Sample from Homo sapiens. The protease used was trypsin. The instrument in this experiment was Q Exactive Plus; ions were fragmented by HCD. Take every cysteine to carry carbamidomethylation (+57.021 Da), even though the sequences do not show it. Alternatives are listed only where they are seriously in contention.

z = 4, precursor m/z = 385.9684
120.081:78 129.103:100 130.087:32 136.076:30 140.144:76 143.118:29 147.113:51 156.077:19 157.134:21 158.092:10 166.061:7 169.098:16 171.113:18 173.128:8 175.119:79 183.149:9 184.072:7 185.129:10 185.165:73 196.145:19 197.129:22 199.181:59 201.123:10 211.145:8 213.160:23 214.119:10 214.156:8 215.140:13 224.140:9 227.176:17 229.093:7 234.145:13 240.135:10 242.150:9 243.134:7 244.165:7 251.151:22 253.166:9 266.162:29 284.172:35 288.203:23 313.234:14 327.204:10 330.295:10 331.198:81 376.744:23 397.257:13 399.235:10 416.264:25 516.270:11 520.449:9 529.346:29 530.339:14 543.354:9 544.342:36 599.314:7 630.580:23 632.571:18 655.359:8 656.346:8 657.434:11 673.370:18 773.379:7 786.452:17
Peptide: LVNNGEKLEFLHK
Probability: 0.99
Modifications: none | Elemental formula: C70H113N19O20 | Theoretical neutral mass: 1539.8409 Da | Error: +2.3 ppm | Explained intensity: 34% | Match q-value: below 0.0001
Peaks accounted for: 147.113 y1+ +K, 284.172 y2+ +H, 397.257 y3+ +L, 673.370 y5+ +EF, 786.452 y6+ +L, 213.160 b2+ +LV, 327.204 b3+ +N, 129.103 y1-H2O+, 130.087 y1-NH3+, 266.162 y2-H2O+, 655.359 y5-H2O+, 656.346 y5-NH3+, 599.314 y10-NH3++, 185.165 a2+, 120.081 imm. F